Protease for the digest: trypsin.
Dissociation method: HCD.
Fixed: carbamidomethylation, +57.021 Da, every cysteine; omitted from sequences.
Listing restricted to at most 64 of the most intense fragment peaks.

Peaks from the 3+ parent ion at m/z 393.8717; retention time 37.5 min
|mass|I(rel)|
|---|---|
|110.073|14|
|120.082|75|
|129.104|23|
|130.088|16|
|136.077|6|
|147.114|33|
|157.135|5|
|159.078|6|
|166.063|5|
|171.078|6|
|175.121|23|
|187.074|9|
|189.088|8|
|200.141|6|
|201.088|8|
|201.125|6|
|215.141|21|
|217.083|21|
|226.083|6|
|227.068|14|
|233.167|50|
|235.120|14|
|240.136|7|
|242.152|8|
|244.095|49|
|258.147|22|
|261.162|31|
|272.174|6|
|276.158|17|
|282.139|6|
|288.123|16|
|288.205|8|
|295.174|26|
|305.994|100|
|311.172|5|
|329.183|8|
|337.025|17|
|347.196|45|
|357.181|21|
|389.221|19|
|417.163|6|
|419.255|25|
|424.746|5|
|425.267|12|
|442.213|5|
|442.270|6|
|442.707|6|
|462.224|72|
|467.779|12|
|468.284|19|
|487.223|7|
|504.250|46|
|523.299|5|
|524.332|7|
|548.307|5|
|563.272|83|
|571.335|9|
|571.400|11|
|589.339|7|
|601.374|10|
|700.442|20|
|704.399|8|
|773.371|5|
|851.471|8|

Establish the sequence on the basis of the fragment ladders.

Precursor record: m/z 393.8717 | charge 3+ | neutral mass 1178.593 Da.

y ladder, starting at 19.018 for water plus a proton, read from the C-terminus:
y1 147.114: +128.096 = K
y2 276.158: +129.044 = E
y3 347.196: +71.038 = A
y4 462.224: +115.028 = D
y5 563.272: +101.048 = T
The last y ion falls 616.33 short of MH+, which corresponds to an unassigned stretch

We read the b series from the N-terminus, starting from a proton (1.007):
b2 261.162: +260.155 = perhaps F + L/I (order unknown)
b3 389.221: +128.059 = Q
b4 504.250: +115.029 = D

The complement of y 563.272 lies 113.09 from b 504.250: L/I

These steps get as far as [260.155 Da]QDLTDAEK, leaving the gaps open. L = Leu or Ile.

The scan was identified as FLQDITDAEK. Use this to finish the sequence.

260.155 = FL (calculated 260.152)
Calculated mass 1178.582 Da; observed 1178.593 Da.

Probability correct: 99%
Peak labels: {"y1": 147.114, "y2": 276.158, "y3": 347.196, "y4": 462.224, "y5": 563.272, "y5(2+)": 282.139, "b2": 261.162, "b3": 389.221, "b4": 504.250, "y1-18": 129.104, "y1-17": 130.088, "y2-18": 258.147, "y3-18": 329.183, "y7-18": 773.371, "b4-17": 487.223, "a2": 233.167, "internal DA-28": 159.078, "internal DA": 187.074, "internal TD-28": 189.088, "internal AE": 201.088, "internal IT": 215.141, "internal TD": 217.083, "internal LQ": 242.152, "internal QD": 244.095, "internal TDA": 288.123, "internal LQD": 357.181, "internal TDAE": 417.163, "imm. F": 120.082}